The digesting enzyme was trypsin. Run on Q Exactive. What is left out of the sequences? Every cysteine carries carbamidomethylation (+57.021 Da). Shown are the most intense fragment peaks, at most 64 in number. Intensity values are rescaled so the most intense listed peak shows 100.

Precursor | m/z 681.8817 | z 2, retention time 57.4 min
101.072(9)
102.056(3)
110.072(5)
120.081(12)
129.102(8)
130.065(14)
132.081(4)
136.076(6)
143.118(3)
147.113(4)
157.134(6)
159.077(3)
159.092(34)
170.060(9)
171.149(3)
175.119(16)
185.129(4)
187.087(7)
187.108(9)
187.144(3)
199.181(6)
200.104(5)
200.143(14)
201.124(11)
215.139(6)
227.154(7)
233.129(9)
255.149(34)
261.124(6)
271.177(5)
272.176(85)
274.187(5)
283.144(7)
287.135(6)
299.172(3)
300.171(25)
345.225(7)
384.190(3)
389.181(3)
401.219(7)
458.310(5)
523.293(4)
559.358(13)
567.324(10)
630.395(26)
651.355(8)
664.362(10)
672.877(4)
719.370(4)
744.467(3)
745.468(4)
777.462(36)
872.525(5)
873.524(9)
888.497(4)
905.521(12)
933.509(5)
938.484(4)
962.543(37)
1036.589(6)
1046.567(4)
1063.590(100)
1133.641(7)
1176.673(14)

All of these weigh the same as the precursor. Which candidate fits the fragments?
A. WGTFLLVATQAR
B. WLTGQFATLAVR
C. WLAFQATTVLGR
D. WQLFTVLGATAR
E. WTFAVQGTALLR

Best fit: B

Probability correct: 0.99
Ion assignments: 101.072 (immonium Q), 120.081 (immonium F), 157.134 (LA-CO internal), 159.077 (TG internal), 159.092 (immonium W), 175.119 (y1), 185.129 (LA internal), 187.144 (LT-CO internal), 215.139 (LT internal), 272.176 (a2), 274.187 (y2), 287.135 (TGQ internal), 300.171 (b2), 345.225 (y3), 401.219 (b3), 458.310 (y4), 523.293 (y10-H2O++), 559.358 (y5), 630.395 (y6), 672.877 (parent-H2O++), 777.462 (y7), 888.497 (y8-NH3), 905.521 (y8), 962.543 (y9), 1046.567 (y10-NH3), 1063.590 (y10), 1176.673 (y11)